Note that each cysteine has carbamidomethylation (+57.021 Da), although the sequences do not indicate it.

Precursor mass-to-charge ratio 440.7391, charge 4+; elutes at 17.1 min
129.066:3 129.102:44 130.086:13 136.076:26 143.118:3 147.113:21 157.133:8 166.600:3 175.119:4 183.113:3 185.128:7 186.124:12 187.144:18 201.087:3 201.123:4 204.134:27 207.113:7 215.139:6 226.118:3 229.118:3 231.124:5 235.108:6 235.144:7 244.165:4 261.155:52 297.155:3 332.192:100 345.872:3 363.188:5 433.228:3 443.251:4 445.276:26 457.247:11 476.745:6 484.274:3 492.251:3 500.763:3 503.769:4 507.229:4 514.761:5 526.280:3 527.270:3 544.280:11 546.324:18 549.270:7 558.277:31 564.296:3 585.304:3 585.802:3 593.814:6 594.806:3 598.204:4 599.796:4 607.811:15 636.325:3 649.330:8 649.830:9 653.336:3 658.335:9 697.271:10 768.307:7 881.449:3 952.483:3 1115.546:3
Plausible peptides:
1. SN[+0.9840]GKHKVEAYVTIAGGK, 0.95
Modified residues: deamidation on N2
Chemical formula: C77H126N22O25
Monoisotopic mass: 1758.9264 Da
Mass error: +0.5 ppm
Explained intensity: 79%
Bonds covered: 10 of 16
Observed mass: 1758.927 Da
Residues whose order the peaks leave open: S1-K6, V7-E8
Peaks accounted for: 332.192: y4 | 261.155: y3 | 129.102: y1-H2O | 558.277: b10^2 | 204.134: y2 | 445.276: y5 | 136.076: Imm-Y | 147.113: y1 | 187.144: internal TI-CO | 546.324: y6 | 607.811: b11^2 | 130.086: y1-NH3 | 186.124: y2-H2O | 649.830: b12-H2O^2 isotope | 658.335: b12^2 | 157.133: internal IA-CO | 649.330: b12-H2O^2 | 185.128: internal IA | 549.270: b10-H2O^2 | 207.113: internal AY-CO | 476.745: b9^2 | 215.139: internal TI | 235.108: internal AY | 201.123: internal VT | 507.229: b5-H2O | 166.600: y4^2 | 952.483: b9 | 229.118: internal VE | 1115.546: b10 | 201.087: internal EA | 183.113: internal VT-H2O | 129.066: internal AG | 881.449: b8 | 653.336: b6

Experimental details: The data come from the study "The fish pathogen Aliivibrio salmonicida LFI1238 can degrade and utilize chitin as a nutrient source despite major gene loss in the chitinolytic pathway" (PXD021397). Sample: Aliivibrio salmonicida LFI1238. The study tests whether the fish pathogen Aliivibrio salmonicida LFI1238 can degrade and use chitin despite gene decay in its chitinolytic pathway. Proteomics was done on cultures grown on beta-chitin as the sole carbon source, split into supernatant, cell pellet and substrate-bound fractions, to detect the chitinase and lytic polysaccharide monooxygenases. Conditions of this sample: strain: LFI1238; medium: minimal medium with 1% beta-chitin as sole carbon source; time: mid-exponential phase. The digesting enzyme was trypsin. The instrument in this experiment was Q Exactive; ions were fragmented by HCD.